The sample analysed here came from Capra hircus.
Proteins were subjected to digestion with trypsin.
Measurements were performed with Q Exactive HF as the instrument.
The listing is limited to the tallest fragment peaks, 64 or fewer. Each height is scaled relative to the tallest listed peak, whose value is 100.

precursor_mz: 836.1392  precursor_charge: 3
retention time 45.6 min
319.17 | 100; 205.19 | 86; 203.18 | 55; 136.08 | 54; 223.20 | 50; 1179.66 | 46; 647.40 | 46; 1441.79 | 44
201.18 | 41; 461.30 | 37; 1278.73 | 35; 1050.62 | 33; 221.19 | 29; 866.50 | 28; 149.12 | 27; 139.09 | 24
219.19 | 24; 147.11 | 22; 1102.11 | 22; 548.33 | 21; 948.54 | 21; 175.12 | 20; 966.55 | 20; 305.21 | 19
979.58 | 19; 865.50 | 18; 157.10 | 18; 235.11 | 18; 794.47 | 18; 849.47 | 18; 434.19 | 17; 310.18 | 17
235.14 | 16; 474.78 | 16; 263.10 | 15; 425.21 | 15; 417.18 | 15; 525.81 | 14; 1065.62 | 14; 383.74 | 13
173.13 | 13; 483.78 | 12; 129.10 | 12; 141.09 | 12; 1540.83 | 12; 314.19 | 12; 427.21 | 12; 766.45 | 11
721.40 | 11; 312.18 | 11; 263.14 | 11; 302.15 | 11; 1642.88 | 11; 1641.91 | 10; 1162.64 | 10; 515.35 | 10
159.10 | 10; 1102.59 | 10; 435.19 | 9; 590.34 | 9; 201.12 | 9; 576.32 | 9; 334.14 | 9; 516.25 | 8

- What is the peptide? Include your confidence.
  VK(itraq8)DFATVYVEAIK(itraq8)DSGR, near certain, 99%

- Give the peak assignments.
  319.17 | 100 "y(3)"; 205.19 | 86 "unknown"; 203.18 | 55 "unknown"; 136.08 | 54 "imm(Y)"; 223.20 | 50 "unknown"; 1179.66 | 46 "y(8)"; 647.40 | 46 "b(3)"; 1441.79 | 44 "y(10)"
201.18 | 41 "unknown"; 461.30 | 37 "unknown"; 1278.73 | 35 "y(9)"; 1050.62 | 33 "y(7)"; 221.19 | 29 "unknown"; 866.50 | 28 "y(5)"; 149.12 | 27 "unknown"; 139.09 | 24 "unknown"
219.19 | 24 "unknown"; 147.11 | 22 "unknown"; 1102.11 | 22 "unknown"; 548.33 | 21 "int K(itraq8)D"; 948.54 | 21 "b(6)-18"; 175.12 | 20 "y(1)"; 966.55 | 20 "b(6)"; 305.21 | 19 "unknown"
979.58 | 19 "y(6)"; 865.50 | 18 "b(5)"; 157.10 | 18 "unknown"; 235.11 | 18 "int DF-28"; 794.47 | 18 "b(4)"; 849.47 | 18 "y(5)-17"; 434.19 | 17 "y(4)"; 310.18 | 17 "unknown"
235.14 | 16 "int VY-28"; 474.78 | 16 "b(6)-18^2+"; 263.10 | 15 "int DF"; 425.21 | 15 "unknown"; 417.18 | 15 "y(4)-17"; 525.81 | 14 "y(7)^2+"; 1065.62 | 14 "b(7)"; 383.74 | 13 "unknown"
173.13 | 13 "int TV-28"; 483.78 | 12 "b(6)^2+"; 129.10 | 12 "unknown"; 141.09 | 12 "unknown"; 1540.83 | 12 "unknown"; 314.19 | 12 "unknown"; 427.21 | 12 "unknown"; 766.45 | 11 "unknown"
721.40 | 11 "y(10)^2+"; 312.18 | 11 "unknown"; 263.14 | 11 "int VY"; 302.15 | 11 "y(3)-17"; 1642.88 | 11 "unknown"; 1641.91 | 10 "y(12)"; 1162.64 | 10 "y(8)-17"; 515.35 | 10 "b(2)-17"
159.10 | 10 "unknown"; 1102.59 | 10 "unknown"; 435.19 | 9 "int DFAT"; 590.34 | 9 "y(8)^2+"; 201.12 | 9 "int TV"; 576.32 | 9 "unknown"; 334.14 | 9 "int DFA"; 516.25 | 8 "unknown"

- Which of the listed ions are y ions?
  y1, y3, y4, y5, y6, y7, y8, y9, y10 and y12.